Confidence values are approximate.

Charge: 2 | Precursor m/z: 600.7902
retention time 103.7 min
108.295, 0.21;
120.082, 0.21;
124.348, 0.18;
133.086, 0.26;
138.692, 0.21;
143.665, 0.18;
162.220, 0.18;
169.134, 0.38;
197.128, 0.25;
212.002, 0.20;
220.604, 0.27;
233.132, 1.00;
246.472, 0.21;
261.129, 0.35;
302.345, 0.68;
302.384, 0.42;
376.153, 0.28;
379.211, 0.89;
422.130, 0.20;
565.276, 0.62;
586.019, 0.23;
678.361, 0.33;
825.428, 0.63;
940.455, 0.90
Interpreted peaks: 379.21: y3 +FGR, 565.28: y5 +AD, 678.36: y6 +L, 825.43: y7 +F, 940.46: y8 +D, 261.13: b2 +M(ox)L, 376.15: b3 +D, 197.13: b2-64, 233.13: a2, 120.08: immonium F
Top hit: M(ox)LDFLADFGR
How sure: 99%
Elemental formula: C54H81N13O16S
Backbone bonds with an ion: 5 of 9
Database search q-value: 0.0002
Protein: Tyrosine--tRNA ligase, mitochondrial (MSY1, P48527)
Location: 200-209
Precursor neutral mass: 1199.566 Da
Residues whose order the peaks leave open: M1-L2, A6-D7, F8-R10

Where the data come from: The sample material stems from Saccharomyces cerevisiae. The sample: material: isolated mitochondria; extract: digitonin-solubilised protein complexes, blue native gel slice; fraction: gel slice 113. The protease used was trypsin. Run on Orbitrap Exploris 480.